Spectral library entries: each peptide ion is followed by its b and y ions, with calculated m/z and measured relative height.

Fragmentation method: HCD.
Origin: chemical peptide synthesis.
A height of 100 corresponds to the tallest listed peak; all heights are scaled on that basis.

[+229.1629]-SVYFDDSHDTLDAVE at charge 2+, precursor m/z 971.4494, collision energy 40
148.06 / 6 = y1
247.13 / 4 = y2
317.20 / 33 = b1
416.27 / 49 = b2
579.33 / 59 = b3
590.78 / 21 = b8²⁺
648.29 / 100 = b9²⁺
698.81 / 20 = b10²⁺
726.40 / 23 = b4
812.87 / 16 = b12²⁺
813.35 / 10 = y14²⁺
841.43 / 43 = b5
956.46 / 93 = b6
1043.49 / 69 = b7

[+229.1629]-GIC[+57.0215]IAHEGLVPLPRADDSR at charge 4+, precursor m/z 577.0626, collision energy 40
175.12 / 27 = y1
262.15 / 100 = y2
287.19 / 6 = b1
377.18 / 12 = y3
400.28 / 30 = b2
408.70 / 4 = y7²⁺
441.25 / 9 = b6²⁺
492.20 / 2 = y4
505.77 / 11 = b7²⁺
513.77 / 12 = y9²⁺
534.28 / 26 = b8²⁺
560.31 / 65 = b3
563.24 / 3 = y5
590.82 / 11 = b9²⁺
619.85 / 3 = y11²⁺
640.36 / 4 = b10²⁺
648.36 / 29 = y12²⁺
673.39 / 46 = b4
712.88 / 25 = y13²⁺
744.43 / 53 = b5
745.42 / 22 = b12²⁺
781.41 / 8 = y14²⁺
816.93 / 5 = y15²⁺
1026.53 / 6 = y9

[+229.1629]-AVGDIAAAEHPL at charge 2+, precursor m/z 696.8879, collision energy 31
229.15 / 68 = y2
301.21 / 8 = b1
366.21 / 17 = y3
400.28 / 7 = b2
457.30 / 2 = b3
495.26 / 2 = y4
566.29 / 3 = y5
572.32 / 25 = b4
582.81 / 74 = b10²⁺
631.34 / 7 = b11²⁺
637.33 / 2 = y6
685.41 / 15 = b5
708.37 / 1 = y7
756.45 / 23 = b6
821.45 / 3 = y8
827.48 / 27 = b7
898.52 / 30 = b8
993.50 / 2 = y10
1027.56 / 100 = b9
1092.57 / 1 = y11
1164.62 / 14 = b10

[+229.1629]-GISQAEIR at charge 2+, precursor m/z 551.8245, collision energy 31
175.12 / 25 = y1
288.20 / 100 = y2
400.28 / 10 = b2
615.37 / 10 = b4
686.40 / 20 = b5
703.37 / 10 = y6
815.45 / 90 = b6
816.46 / 20 = y7
928.53 / 15 = b7

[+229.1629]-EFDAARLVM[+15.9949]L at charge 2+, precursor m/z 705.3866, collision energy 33
279.14 / 22 = y2
359.21 / 36 = b1
378.21 / 3 = y3
460.25 / 28 = b6²⁺
506.28 / 9 = b2
516.79 / 10 = b7²⁺
566.32 / 29 = b8²⁺
621.31 / 100 = b3
639.84 / 26 = b9²⁺
692.35 / 18 = b4
718.43 / 4 = y6
763.38 / 8 = b5
789.47 / 36 = y7
904.49 / 5 = y8
1051.56 / 9 = y9
1131.64 / 2 = b8

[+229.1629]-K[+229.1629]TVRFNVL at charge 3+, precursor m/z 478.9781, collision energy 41
132.10 / 41 = y1
231.17 / 25 = y2
294.22 / 28 = b1²⁺
344.74 / 84 = b2²⁺
394.28 / 100 = b3²⁺
472.33 / 9 = b4²⁺
545.86 / 12 = b5²⁺
587.43 / 6 = b1
602.88 / 25 = b6²⁺
648.38 / 6 = y5
747.45 / 9 = y6
848.50 / 19 = y7